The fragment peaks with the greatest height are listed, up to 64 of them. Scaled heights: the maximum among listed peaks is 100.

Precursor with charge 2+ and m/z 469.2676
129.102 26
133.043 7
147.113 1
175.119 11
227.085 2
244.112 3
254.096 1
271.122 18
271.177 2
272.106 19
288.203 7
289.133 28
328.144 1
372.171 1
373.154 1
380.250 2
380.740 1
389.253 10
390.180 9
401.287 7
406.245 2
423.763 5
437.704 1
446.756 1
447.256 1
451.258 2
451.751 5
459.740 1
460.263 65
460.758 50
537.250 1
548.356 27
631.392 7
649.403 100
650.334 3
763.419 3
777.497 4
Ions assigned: y1 = 175.12, y2 = 288.20, y3 = 401.29, y4 = 548.36, y5 = 649.40, y6 = 777.50, y6++ = 389.25, b2 = 289.13, b3 = 390.18, b4 = 537.25, b5 = 650.33, b6 = 763.42, y2-NH3 = 271.18, y5-H2O = 631.39, y6-H2O++ = 380.25, y6-NH3++ = 380.74, b2-H2O = 271.12, b2-NH3 = 272.11, b3-H2O = 372.17, b3-NH3 = 373.15, a1 = 133.04, parent-H2O++ = 460.26, parent-NH3++ = 460.76
Peptide: C(cam)KTFILR (prob. 0.99)
Mods: carbamidomethylation on C1
Molecular formula: C42H72N12O10S
Precursor error: -0.9 ppm
Precursor neutral mass: 936.521 Da
Residues the ladder does not order: none

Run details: The technique used to fragment the peptides was HCD. Source: synthetic peptides.